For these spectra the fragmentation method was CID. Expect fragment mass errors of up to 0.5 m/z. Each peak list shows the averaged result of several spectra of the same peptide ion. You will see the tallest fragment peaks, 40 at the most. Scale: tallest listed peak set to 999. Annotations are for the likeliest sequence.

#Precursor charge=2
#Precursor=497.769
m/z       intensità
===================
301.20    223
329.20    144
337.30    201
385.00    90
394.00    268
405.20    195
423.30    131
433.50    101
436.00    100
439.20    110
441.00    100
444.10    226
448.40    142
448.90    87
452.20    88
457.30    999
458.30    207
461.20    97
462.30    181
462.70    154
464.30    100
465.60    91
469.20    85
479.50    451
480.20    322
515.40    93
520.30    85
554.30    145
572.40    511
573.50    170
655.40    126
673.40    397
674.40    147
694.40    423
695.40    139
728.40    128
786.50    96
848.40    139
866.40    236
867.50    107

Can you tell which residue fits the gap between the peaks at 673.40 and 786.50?
The peaks are 113.10 apart, matching leucine or isoleucine (L/I) with residue mass 113.08.

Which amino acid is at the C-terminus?
Lysine, K.

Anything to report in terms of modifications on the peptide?
Reportable modification: yes; cyclisation to pyroglutamate on Q1.

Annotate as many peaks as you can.
mz,ion
301.20,y3
457.30,y4
572.40,y5
673.40,y6
337.30,y6^2
786.50,y7
394.00,y7^2
423.30,b4
694.40,b6
848.40,b8
554.30,y5-H2O
655.40,y6-H2O
405.20,b4-H2O
520.30,b5-H2O
458.30,y4 M+1
573.50,y5 M+1
674.40,y6 M+1
695.40,b6 M+1

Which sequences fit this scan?
Q[Gln->pyro-Glu]PLTDRPGK
Probability: 99%

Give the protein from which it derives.
Pyruvate carboxylase (pyr1, Q9UUE1), residues 977 to 985.

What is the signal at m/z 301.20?
The annotation at m/z 301.20 is y3, which stands for the last 3 residues (PGK), charge 1+.

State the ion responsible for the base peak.
m/z: 457.30 | Ion: y4 | Description: the last 4 residues (RPGK), charge 1+